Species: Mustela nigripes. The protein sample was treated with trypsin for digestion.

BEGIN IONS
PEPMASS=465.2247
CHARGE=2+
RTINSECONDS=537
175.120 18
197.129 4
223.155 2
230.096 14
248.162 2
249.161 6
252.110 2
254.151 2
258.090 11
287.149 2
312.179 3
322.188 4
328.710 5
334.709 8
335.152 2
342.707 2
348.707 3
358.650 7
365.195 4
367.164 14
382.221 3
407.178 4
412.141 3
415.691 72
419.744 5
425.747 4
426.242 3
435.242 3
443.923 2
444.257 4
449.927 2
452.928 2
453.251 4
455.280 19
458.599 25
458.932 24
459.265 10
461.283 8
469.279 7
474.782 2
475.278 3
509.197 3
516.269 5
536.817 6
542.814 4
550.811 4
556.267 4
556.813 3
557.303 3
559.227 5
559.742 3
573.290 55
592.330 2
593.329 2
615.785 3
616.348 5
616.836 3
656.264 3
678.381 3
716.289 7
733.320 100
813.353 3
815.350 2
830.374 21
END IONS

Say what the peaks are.
y1 = 175.120, b2 = 197.129, internal-PC[Carbamidomethyl]-CO = 230.096, internal-GGH = 252.110, internal-PC[Carbamidomethyl] = 258.090, y5(2+) = 287.149, y2 = 322.188, y6-NH3(2+) = 358.650, y6(2+) = 367.164, y7-NH3(2+) = 407.178, internal-C[Carbamidomethyl]GGH = 412.141, y7(2+) = 415.691, internal-PC[Carbamidomethyl]GGH = 509.197, y4 = 516.269, y5-NH3 = 556.267, y5 = 573.290, internal-PC[Carbamidomethyl]GGHF = 656.264, y6-NH3 = 716.289, y6 = 733.320, y7-NH3 = 813.353, y7 = 830.374

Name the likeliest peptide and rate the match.
#1 VPC[Carbamidomethyl]GGHFR - 0.99